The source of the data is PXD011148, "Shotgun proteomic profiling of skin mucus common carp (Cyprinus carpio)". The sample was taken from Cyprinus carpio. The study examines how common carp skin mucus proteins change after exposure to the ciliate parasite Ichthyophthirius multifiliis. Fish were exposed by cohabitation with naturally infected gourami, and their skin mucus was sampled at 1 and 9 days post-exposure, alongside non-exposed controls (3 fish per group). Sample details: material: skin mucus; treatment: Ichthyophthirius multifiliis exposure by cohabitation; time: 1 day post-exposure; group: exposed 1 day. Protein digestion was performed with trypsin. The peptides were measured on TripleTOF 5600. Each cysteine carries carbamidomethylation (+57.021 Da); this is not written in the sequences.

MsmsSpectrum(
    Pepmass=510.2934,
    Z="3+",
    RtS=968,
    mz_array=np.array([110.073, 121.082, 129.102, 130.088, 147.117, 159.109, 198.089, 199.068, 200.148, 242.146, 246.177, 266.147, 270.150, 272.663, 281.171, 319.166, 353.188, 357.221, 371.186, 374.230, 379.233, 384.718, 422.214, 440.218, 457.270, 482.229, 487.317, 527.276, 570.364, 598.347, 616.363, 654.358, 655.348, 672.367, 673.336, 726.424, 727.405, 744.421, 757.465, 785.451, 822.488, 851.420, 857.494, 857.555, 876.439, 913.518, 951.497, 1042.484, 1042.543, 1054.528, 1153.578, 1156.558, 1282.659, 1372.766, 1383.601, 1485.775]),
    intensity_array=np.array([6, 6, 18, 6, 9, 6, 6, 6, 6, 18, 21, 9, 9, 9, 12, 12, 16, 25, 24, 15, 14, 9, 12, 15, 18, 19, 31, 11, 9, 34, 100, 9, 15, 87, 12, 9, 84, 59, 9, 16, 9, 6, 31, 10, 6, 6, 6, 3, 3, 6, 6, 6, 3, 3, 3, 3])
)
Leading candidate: KKAESQLQELQVK - 99%
Modifications: none
Elemental formula: C66H117N19O22
Matched intensity: 63%
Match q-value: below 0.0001
Peaks accounted for: 129.102 (b2++), 130.088 (y1-NH3+), 246.177 (y2+), 272.663 (b5++), 384.718 (b7-NH3++), 457.270 (b4+), 487.317 (y4+), 527.276 (b5-NH3+), 598.347 (y5-H2O+), 616.363 (y5+), 654.358 (b6-H2O+), 655.348 (b6-NH3+), 672.367 (b6+), 726.424 (y6-H2O+), 727.405 (y6-NH3+), 744.421 (y6+), 785.451 (b7+), 857.494 (y7+), 913.518 (b8+), 1042.543 (b9+)